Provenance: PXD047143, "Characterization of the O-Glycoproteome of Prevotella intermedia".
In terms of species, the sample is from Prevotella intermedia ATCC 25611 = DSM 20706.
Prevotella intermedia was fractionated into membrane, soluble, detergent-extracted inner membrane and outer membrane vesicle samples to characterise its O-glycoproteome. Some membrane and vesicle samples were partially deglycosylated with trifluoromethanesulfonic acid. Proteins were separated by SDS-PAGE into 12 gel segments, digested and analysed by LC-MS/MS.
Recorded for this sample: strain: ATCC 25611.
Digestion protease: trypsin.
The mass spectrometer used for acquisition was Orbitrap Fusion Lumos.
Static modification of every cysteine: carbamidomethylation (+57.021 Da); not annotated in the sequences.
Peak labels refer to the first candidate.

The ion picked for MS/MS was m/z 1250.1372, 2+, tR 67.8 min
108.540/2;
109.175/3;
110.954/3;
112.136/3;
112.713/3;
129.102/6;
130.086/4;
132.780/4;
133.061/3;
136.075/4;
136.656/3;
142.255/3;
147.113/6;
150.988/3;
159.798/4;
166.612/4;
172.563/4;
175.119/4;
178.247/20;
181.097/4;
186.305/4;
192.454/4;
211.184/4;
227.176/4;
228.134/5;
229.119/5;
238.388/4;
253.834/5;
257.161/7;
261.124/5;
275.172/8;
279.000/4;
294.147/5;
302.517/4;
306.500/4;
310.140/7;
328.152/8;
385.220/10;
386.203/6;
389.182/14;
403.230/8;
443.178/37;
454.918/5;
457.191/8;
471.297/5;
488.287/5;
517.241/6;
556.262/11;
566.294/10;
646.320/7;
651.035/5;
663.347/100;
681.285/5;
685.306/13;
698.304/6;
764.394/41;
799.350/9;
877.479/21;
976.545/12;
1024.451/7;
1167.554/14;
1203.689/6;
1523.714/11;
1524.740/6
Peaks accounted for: 129.102 = y1-H2O, 130.086 = y1-NH3, 136.075 = immonium Y, 147.113 = y1, 228.134 = b2, 229.119 = DL internal, 257.161 = y2-H2O, 261.124 = PY internal, 275.172 = y2, 385.220 = y3-H2O, 386.203 = y3-NH3, 389.182 = PYQ internal, 403.230 = y3, 517.241 = PYQQ internal, 566.294 = y4, 646.320 = y5-NH3, 663.347 = y5, 698.304 = b6, 764.394 = y6, 877.479 = y7, 976.545 = y8, 1167.554 = b10, 1523.714 = b13
Likeliest peptide: NIPT[+27.9949]EDLENLENLVLTPYQQK
P(correct): 65%
Could also be: [+27.9949]-NIPTEDLENLENLVLTPYQQK, probability 20%
Positional isomers that this scan does not fully resolve.